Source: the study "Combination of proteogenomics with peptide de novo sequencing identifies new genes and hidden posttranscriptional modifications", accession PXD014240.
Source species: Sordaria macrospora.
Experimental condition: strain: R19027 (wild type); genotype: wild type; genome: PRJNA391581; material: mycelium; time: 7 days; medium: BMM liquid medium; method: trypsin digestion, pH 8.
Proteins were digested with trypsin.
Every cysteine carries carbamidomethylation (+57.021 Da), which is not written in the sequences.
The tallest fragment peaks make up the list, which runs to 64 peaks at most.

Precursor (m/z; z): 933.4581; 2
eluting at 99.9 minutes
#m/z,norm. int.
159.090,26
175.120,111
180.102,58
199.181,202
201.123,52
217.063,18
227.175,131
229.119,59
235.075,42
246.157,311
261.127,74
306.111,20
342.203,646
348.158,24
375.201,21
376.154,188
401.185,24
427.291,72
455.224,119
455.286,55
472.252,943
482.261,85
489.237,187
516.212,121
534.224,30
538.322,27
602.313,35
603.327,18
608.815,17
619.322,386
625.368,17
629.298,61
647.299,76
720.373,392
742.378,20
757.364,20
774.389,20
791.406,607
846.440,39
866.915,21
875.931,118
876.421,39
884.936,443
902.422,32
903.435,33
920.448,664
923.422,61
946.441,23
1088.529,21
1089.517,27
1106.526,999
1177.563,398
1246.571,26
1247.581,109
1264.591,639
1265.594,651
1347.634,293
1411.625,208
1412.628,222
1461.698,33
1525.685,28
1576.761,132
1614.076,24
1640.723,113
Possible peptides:
1. LLDLM[Oxidation]SAWEATFPEAR (99%)
Molecular formula: C84H128N20O26S | Calculated monoisotopic mass: 1864.9029 Da | Precursor error: -0.7 ppm | Bond coverage: 14 of 15 | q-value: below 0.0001 | Protein: Amidase domain-containing protein (SMACR_07005, A0A8S8ZT19) | Species: Sordaria macrospora
Matched peaks:
175.120 y(1)
246.157 y(2)
375.201 y(3)
472.252 y(4)
619.322 y(5)
720.373 y(6)
791.406 y(7)
920.448 y(8)
1106.526 y(9)
1177.563 y(10)
1264.591 y(11)
1411.625 y(12)
227.175 b(2)
342.203 b(3)
455.286 b(4)
602.313 b(5)
1247.581 b(11)
455.224 y(4)-17
774.389 y(7)-17
903.435 y(8)-17
1088.529 y(9)-18
1089.517 y(9)-17
1246.571 y(11)-18
1347.634 y(12)-64
538.322 b(5)-64
742.378 b(7)-18
199.181 a(2)
427.291 a(4)
201.123 int(LD-28)
217.063 int(M[Oxidation]S-18)
229.119 int(LD)
235.075 int(M[Oxidation]S)
261.127 int(LM[Oxidation])
306.111 int(M[Oxidation]SA)
348.158 int(LM[Oxidation]S)
376.154 int(DLM[Oxidation])
489.237 int(LDLM[Oxidation])
159.090 immonium W
1265.594 y(11)+i
1412.628 y(12)+i